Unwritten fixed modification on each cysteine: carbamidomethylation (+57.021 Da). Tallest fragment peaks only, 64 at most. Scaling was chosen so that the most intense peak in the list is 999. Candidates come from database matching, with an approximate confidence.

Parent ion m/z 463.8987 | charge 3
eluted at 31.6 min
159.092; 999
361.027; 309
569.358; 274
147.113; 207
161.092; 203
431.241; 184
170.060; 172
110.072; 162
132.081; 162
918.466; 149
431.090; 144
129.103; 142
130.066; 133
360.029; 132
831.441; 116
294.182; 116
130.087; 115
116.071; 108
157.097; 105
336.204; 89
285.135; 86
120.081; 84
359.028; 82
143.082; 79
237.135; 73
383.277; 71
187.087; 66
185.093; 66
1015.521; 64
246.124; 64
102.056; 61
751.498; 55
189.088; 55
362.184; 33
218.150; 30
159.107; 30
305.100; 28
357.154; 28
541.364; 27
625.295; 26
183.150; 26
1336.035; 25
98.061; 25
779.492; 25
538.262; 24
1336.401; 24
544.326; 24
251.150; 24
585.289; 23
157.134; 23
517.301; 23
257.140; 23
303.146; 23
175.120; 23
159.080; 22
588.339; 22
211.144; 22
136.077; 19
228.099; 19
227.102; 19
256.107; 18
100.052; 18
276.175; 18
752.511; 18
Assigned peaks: 102.06: immonium E, 110.07: immonium H, 120.08: immonium F, 129.10: y1-H2O, 130.09: y1-NH3, 147.11: y1, 157.10: internal-PS-CO, 159.09: immonium W, 161.09: a2, 185.09: internal-PS, 189.09: b2, 251.15: internal-IH, 257.14: internal-HF-CO, 285.14: internal-HF, 294.18: y2, 357.15: b3-H2O, 431.24: y3, 544.33: y4, 585.29: internal-PSGTEI, 831.44: y7, 918.47: y8, 1015.52: y9
Candidates:
- TSWPSGTEIHFK [almost certain]
Modifications: none
Chemical formula: C64H92N16O19
Monoisotopic mass: 1388.6725 Da
Precursor mass error: +1.3 ppm
Explained intensity: 54%
Observed mass: 1388.674 Da
Order taken from the database: T1-S2, G6-E8

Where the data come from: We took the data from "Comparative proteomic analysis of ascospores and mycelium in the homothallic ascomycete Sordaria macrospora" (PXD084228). The sample comes from Sordaria macrospora. Experimental condition: genotype: wild type; medium: SWG medium. enzyme=trypsin. Recorded with HCD fragmentation (instrument: Q Exactive HF).